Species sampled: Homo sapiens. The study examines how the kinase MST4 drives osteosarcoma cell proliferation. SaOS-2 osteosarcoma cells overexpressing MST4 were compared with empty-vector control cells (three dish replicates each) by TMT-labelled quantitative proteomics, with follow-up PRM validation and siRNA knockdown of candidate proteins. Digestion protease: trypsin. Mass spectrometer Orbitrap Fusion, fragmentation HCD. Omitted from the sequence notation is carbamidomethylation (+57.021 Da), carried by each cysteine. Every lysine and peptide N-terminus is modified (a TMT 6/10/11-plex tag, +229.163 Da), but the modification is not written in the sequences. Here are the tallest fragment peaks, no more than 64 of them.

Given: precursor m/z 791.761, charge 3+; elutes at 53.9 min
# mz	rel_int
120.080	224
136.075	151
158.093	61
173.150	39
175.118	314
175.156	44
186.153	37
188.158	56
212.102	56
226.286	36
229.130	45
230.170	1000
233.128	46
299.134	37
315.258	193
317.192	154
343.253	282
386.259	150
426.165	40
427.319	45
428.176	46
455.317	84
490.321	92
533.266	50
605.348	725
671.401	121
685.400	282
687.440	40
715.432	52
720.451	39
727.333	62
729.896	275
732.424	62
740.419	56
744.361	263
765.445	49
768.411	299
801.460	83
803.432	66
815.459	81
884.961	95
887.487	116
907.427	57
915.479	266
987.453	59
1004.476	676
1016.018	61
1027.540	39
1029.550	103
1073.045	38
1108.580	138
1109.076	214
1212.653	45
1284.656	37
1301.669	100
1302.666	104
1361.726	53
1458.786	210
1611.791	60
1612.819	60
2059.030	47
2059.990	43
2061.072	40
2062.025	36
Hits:
1) LFDYFPKPYPNSEAAR 0.99
Modified residues: only the fixed ones
Calculated mass: 2372.2571 Da
Share of listed intensity explained: 78%
Protein: Cytochrome c1, heme protein, mitochondrial (CYC1, P08574)
Organism: Homo sapiens
Residues whose order the peaks leave open: P10-N11, S12-E13
Interpreted peaks: 120.080 [imm F], 136.075 [imm Y], 158.093 [y1-NH3], 175.118 [y1], 212.102 [PN internal], 229.130 [y2-NH3], 230.170 [whole tag], 299.134 [PNS internal], 315.258 [a1], 317.192 [y3], 343.253 [b1], 426.165 [FDY internal], 427.319 [PK-CO internal], 428.176 [PNSE internal], 455.317 [PK internal], 490.321 [b2], 533.266 [y5], 605.348 [b3], 685.400 [b7++], 715.432 [PKPY internal], 727.333 [y7-NH3], 729.896 [y11++], 740.419 [a4], 744.361 [y7], 765.445 [YFPK internal], 768.411 [b4], 803.432 [y12++], 815.459 [b9++], 884.961 [y13++], 887.487 [a5], 907.427 [y8], 915.479 [b5], 987.453 [y9-NH3], 1004.476 [y9], 1016.018 [y15++], 1361.726 [y10], 1458.786 [y11]